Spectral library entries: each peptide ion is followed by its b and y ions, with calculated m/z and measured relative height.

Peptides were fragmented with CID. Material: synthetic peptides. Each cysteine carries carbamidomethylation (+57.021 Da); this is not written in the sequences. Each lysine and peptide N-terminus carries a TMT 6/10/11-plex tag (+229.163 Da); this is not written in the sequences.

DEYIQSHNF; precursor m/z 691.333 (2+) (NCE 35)
252.614	3	y(4)++
280.129	4	y(2)
345.197	4	b(1)
417.188	10	y(3)
474.240	7	b(2)
504.220	10	y(4)
551.772	29	b(7)++
608.793	100	b(8)++
632.279	5	y(5)
637.303	13	b(3)
745.363	2	y(6)
750.387	23	b(4)
878.446	46	b(5)
908.426	4	y(7)
965.478	39	b(6)
1037.469	3	y(8)
1102.537	9	b(7)

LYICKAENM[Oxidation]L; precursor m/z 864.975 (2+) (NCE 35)
343.254	29	b(1)
393.180	2	y(3)
506.318	33	b(2)
522.223	1	y(4)
568.849	22	b(5)++
593.260	2	y(5)
604.367	30	b(6)++
619.402	26	b(3)
668.889	100	b(7)++
693.852	1	y(9)++
725.910	67	b(8)++
779.432	11	b(4)
799.428	70	b(9)++
950.518	9	y(6)
1110.548	24	y(7)
1136.690	9	b(5)
1207.727	8	b(6)
1223.633	15	y(8)
1336.770	13	b(7)
1386.696	25	y(9)
1450.813	2	b(8)

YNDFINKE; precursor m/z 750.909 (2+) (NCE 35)
366.726	1	y(4)++
393.234	11	b(1)
505.318	7	y(2)
507.276	8	b(2)
619.361	17	y(3)
622.303	100	b(3)
677.382	35	b(7)++
732.445	13	y(4)
769.372	11	b(4)
879.514	79	y(5)
882.456	11	b(5)
994.541	7	y(6)
996.499	7	b(6)
1108.584	17	y(7)